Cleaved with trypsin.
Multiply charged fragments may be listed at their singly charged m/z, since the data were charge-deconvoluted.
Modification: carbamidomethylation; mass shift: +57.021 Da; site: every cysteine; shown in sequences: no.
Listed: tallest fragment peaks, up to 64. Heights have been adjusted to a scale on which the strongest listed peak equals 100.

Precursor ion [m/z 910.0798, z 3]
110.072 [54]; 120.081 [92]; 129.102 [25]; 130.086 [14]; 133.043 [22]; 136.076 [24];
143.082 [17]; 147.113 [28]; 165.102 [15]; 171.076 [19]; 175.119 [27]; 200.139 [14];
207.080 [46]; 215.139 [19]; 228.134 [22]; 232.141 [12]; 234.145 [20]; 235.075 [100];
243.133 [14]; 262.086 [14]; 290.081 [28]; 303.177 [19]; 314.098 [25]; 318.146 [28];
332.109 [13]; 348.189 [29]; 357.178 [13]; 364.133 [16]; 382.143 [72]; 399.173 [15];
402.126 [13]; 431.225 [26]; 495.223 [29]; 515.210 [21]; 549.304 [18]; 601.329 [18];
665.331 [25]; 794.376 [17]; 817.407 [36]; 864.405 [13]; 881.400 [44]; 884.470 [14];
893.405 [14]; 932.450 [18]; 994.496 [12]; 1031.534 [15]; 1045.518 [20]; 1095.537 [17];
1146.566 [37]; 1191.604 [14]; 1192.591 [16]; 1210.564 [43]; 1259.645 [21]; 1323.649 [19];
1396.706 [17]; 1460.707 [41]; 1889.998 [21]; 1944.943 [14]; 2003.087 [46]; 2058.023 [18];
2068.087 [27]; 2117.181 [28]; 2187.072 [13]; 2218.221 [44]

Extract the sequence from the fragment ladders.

The precursor at m/z 910.0798 with charge 3+ has a neutral mass of 2727.218 Da.

y ladder as read from the C-terminus, with water plus a proton (19.018) as the base:
y1 147.113: +128.095 = K
y2 234.145: +87.032 = S
y3 348.189: +114.044 = N
y4 495.223: +147.034 = M(+15.99)
y6 665.331: +170.108 = a gap that fits A + V, or G + L/I (order open)
y7 794.376: +129.045 = E
y8 881.400: +87.024 = S
y9 994.496: +113.096 = L/I
y10 1095.537: +101.041 = T
y11 1210.564: +115.027 = D
y12 1323.649: +113.085 = L/I
y13 1460.707: +137.058 = H
y ion 1944.943: +484.236 = unidentified residues
y ion 2058.023: +113.080 = L/I
y ion 2187.072: +129.049 = E
Final y -> MH+: 541.15 = unidentified residues

b series, reading in from the N-terminus, initial value a proton (1.007):
b2 235.075: +234.068 = a gap that fits M(+15.99) + S (order open)
b3 382.143: +147.068 = F

Across the two ladders, b 382.143 to the complement of y 2187.072: 160.02 = C(+57.02)

From these steps alone: <gap 234.068>FCEL<gap 484.236>HLDTLSE<gap 170.108>M[+15.9949]NSK. Leu and Ile weigh the same, so both are written L.

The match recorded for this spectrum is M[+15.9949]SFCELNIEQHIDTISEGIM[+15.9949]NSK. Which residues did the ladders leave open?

The gap of 234.068 is M[+15.9949]S, calculated 234.067.
The gap of 484.236 is NIEQ, calculated 484.228.
The gap of 170.108 is GI, calculated 170.106.
Calculated mass 2727.219 Da; observed 2727.218 Da.

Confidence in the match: 99%
Assignments: 110.072 [imm. H], 120.081 [imm. F], 129.102 [y1-H2O], 130.086 [y1-NH3], 133.043 [imm. C(cam)], 147.113 [y1], 171.076 [b2-CH4SO], 200.139 [LN-CO internal], 207.080 [a2], 215.139 [TI internal], 228.134 [LN internal], 234.145 [y2], 235.075 [b2], 243.133 [EL internal], 262.086 [M[+15.9949]N internal], 290.081 [CE internal], 318.146 [b3-CH4SO], 348.189 [y3], 357.178 [ELN internal], 364.133 [b3-H2O], 382.143 [b3], 431.225 [y4-CH4SO], 495.223 [y4], 601.329 [y6-CH4SO], 665.331 [y6], 794.376 [y7], 817.407 [y8-CH4SO], 881.400 [y8], 994.496 [y9], 1031.534 [y10-CH4SO], 1095.537 [y10], 1146.566 [y11-CH4SO], 1210.564 [y11], 1259.645 [y12-CH4SO], 1323.649 [y12], 1396.706 [y13-CH4SO], 1460.707 [y13], 1944.943 [y17], 2058.023 [y18], 2187.072 [y19]